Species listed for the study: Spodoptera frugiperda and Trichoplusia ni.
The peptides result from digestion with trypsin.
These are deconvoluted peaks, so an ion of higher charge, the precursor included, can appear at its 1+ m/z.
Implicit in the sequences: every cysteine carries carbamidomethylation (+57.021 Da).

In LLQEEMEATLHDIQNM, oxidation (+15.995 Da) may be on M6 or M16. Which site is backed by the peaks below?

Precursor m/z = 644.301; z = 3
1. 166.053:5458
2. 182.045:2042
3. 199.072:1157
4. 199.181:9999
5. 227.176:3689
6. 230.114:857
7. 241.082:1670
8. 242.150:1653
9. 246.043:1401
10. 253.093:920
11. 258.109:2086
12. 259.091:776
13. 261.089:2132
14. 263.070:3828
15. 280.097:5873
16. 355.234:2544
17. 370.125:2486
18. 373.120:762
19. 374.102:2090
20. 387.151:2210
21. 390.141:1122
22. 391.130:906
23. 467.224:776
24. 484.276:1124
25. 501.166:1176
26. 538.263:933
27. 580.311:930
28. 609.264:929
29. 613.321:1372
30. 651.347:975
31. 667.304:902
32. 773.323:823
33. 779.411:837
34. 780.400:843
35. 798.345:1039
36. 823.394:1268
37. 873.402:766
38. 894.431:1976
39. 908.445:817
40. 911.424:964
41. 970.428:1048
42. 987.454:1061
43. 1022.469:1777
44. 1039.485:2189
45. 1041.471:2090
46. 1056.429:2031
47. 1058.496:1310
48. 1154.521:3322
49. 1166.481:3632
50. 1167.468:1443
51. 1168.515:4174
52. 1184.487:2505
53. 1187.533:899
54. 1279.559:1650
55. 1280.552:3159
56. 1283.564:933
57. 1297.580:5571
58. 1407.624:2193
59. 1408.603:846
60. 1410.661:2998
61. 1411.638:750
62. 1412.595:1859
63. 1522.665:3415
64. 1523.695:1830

The modification lies on M16, hence LLQEEMEATLHDIQNM[+15.9949]. Agreement with y1+ at 166.053, y2+ at 280.097 and b12+ at 1410.661 is found for M16 but not for M6.

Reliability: 99%
Assigned peaks: 166.05: y1+ +M[+15.9949]; 280.10: y2+ +N; 773.32: y6+; 987.45: y8+ +TL; 1058.50: y9+ +A; 1187.53: y10+ +E; 227.18: b2+ +LL; 355.23: b3+ +Q; 484.28: b4+ +E; 613.32: b5+ +E; 873.40: b7+ +ME; 1410.66: b12+; 263.07: y2-NH3+; 391.13: y3-NH3+; 970.43: y8-NH3+; 1041.47: y9-NH3+; 199.18: a2+; 387.15: int(QEE); 467.22: int(TLHD)